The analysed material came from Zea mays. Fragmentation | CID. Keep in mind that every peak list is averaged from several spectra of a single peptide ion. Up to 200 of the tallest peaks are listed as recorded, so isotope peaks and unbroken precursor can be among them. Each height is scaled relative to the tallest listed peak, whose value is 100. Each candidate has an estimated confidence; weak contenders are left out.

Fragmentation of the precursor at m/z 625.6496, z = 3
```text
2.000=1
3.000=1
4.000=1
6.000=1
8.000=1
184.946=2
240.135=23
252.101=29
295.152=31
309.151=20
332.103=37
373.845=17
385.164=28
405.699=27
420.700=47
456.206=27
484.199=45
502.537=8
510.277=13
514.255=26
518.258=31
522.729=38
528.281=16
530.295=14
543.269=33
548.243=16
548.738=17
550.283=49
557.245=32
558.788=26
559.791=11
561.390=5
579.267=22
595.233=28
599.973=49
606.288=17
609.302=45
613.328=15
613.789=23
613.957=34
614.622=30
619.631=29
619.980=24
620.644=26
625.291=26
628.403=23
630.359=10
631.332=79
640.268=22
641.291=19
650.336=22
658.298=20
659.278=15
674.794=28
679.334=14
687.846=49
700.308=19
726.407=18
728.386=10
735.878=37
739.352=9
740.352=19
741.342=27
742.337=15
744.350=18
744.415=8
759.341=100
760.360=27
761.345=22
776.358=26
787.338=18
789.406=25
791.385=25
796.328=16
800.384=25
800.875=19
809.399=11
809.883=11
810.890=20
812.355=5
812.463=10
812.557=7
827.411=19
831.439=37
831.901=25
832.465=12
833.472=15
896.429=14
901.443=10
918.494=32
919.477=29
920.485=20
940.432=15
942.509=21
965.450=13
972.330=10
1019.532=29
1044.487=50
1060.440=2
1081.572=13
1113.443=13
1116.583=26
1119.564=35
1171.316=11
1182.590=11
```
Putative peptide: EKPSTDTPTSSLLQN(deam)QK
Estimated confidence: low, 45%
Also possible: EKPSTDTPTSSLLQ(deam)NQK [very low, 25%]; EKPSTDTPTSSLLQNQ(deam)K [very low, 25%]
These differ only in where the modification sits.
Assignments for the leading candidate: 518.258: y4; 631.332: y5; 744.415: y6; 831.439: y7; 918.494: y8; 1019.532: y9; 510.277: y9^2+; 1116.583: y10; 558.788: y10^2+; 609.302: y11^2+; 809.399: y15^2+; 543.269: b5; 658.298: b6; 759.341: b7; 1044.487: b10; 522.729: b10^2+; 679.334: b13^2+; 800.875: b15^2+; 901.443: y8-17; 550.283: y10-17^2+; 800.384: y15-18^2+; 240.135: b2-18; 640.268: b6-18; 641.291: b6-17; 741.342: b7-18; 940.432: b9-17; 557.245: b11-18^2+; 613.789: b12-18^2+; 619.631: precursor-18^3+; 619.980: precursor-17^3+; 742.337: b7-18 isotope